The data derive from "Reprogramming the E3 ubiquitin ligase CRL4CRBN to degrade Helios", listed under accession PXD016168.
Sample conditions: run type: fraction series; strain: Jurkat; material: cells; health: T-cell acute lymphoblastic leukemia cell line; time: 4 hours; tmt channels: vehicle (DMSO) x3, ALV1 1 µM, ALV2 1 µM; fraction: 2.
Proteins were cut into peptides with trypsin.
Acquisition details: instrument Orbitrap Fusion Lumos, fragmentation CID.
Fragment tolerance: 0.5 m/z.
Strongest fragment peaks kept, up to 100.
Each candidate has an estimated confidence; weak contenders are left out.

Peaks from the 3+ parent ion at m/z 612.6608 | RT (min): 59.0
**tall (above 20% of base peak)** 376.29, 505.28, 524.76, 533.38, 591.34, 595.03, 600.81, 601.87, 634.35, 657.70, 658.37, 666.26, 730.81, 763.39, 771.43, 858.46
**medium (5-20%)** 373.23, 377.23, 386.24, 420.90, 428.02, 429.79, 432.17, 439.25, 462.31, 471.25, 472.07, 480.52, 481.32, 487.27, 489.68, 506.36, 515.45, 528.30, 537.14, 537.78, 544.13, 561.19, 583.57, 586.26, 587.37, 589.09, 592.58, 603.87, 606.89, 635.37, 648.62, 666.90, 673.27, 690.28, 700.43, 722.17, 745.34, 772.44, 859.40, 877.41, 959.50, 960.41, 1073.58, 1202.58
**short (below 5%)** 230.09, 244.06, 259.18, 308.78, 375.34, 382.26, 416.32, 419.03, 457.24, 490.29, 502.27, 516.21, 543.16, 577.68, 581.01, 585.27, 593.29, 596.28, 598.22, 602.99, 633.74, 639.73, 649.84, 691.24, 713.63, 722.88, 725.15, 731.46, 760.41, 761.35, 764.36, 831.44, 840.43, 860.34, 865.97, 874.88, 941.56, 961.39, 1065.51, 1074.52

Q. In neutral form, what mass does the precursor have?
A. 1834.961 Da, the result of (m/z minus 1.00728) times 3.

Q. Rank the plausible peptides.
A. [TMT6plex]-ELDAISTNEEEK[TMT6plex]
Estimated probability: 0.99

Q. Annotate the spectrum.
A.
y1: 376.29
y1 M+1: 377.23
b6++: 429.79
y5++: 439.25
b7-H2O++: 471.25
y2-H2O: 487.27
y6++: 489.68
y2: 505.28
y2 M+1: 506.36
y7-NH3++ or y7-H2O++: 524.76
b8-H2O++: 528.30
y7++: 533.38
b8++: 537.14
b9++: 601.87
y3: 634.35
y3 M+1: 635.37
b4: 658.37
b10++: 666.26
y4-H2O: 745.34
y4: 763.39
y4 M+1: 764.36
b5: 771.43
b5 M+1: 772.44
b6-H2O: 840.43
b6: 858.46
y5: 877.41
b7: 959.50
b7 M+1: 960.41
y7: 1065.51
b8: 1073.58
b8 M+1: 1074.52
b9: 1202.58

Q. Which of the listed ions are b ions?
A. b4, b5, b6, b7, b8, b9 and b10.

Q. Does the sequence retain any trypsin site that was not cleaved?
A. Zero missed sites.

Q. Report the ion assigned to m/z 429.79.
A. mz=429.79; ion=b6++; description=the first 6 residues (ELDAIS), charge 2+